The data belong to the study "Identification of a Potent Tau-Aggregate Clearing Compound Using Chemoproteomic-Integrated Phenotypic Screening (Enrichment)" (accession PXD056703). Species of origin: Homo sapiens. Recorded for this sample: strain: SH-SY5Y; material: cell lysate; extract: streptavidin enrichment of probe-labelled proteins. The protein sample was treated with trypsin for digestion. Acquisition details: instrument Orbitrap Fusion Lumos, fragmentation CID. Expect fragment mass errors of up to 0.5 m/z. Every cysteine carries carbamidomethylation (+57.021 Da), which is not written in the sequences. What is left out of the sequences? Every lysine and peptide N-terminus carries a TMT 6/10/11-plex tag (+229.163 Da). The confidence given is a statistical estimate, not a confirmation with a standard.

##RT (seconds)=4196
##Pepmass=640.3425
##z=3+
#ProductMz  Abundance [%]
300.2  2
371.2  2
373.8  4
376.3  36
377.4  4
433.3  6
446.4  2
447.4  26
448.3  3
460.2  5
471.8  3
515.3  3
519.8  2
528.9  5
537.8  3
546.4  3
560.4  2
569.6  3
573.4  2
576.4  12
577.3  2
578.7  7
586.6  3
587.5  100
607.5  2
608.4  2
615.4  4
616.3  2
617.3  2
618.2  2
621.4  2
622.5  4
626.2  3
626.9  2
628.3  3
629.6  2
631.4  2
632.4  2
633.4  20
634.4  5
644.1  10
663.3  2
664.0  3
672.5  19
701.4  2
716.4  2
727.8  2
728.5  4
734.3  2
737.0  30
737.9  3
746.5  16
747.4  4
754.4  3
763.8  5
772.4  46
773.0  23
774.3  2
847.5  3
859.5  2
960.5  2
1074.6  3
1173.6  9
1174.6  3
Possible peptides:
#1 DDPSQSTNVLGEAK (0.99)
Chemical formula: C75[13C]8H137N19[15N]2O30
Share of listed intensity explained: 75%
Cleavages seen: 9 of 13
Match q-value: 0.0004
From protein: Immunoglobulin G-binding protein A (spa, P38507)
Location: 131-144
Observed mass: 1918.006 Da
Stretches of unproven order: D1-D2, P3-S6
Interpreted peaks: 376.3 y1; 447.4 y2; 576.4 y3; 633.4 y4; 746.5 y5; 373.8 y5++; 460.2 b2; 859.5 b6; 960.5 b7; 1074.6 b8; 537.8 b8++; 1173.6 b9; 587.5 b9++; 644.1 b10++; 672.5 b11++; 737.0 b12++; 615.4 y4-H2O; 754.4 b5-H2O; 772.4 b5 or b13++; 377.4 y1 iso1; 448.3 y2 iso1; 577.3 y3 iso1; 616.3 y4-H2O iso1; 634.4 y4 iso1; 747.4 y5 iso1; 1174.6 b9 iso1